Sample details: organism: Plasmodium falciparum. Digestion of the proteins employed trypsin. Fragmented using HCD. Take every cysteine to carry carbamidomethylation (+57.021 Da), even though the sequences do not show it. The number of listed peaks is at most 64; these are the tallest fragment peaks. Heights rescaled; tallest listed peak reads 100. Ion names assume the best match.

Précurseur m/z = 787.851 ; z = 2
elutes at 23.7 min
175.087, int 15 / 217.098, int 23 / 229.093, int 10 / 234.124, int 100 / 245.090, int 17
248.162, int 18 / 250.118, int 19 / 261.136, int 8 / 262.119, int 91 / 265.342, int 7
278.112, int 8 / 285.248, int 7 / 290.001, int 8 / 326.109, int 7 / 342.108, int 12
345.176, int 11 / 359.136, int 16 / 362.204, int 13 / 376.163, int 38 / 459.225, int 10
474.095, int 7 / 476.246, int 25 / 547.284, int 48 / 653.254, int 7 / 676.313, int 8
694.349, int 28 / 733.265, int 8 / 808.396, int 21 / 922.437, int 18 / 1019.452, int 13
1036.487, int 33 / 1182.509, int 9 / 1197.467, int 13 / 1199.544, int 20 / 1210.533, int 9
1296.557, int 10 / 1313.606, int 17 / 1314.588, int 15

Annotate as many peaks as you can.
a2 = 234.12, b2 = 262.12, y5 = 547.28, b3 = 376.16, y9 = 1036.49, y6 = 694.35, y4 = 476.25, y7 = 808.40, y10 = 1199.54, int NY-CO = 250.12, y8 = 922.44, y2 = 248.16, b2-NH3 = 245.09, b3-NH3 = 359.14, y3 = 362.20, y9-NH3 = 1019.45, y3-NH3 = 345.18, y11-NH3 = 1296.56, y4-NH3 = 459.23, int NN = 229.09, y10-NH3 = 1182.51, int NY = 278.11

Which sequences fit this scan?
NFNYNNNFANNTK (confident)

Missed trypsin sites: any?
No.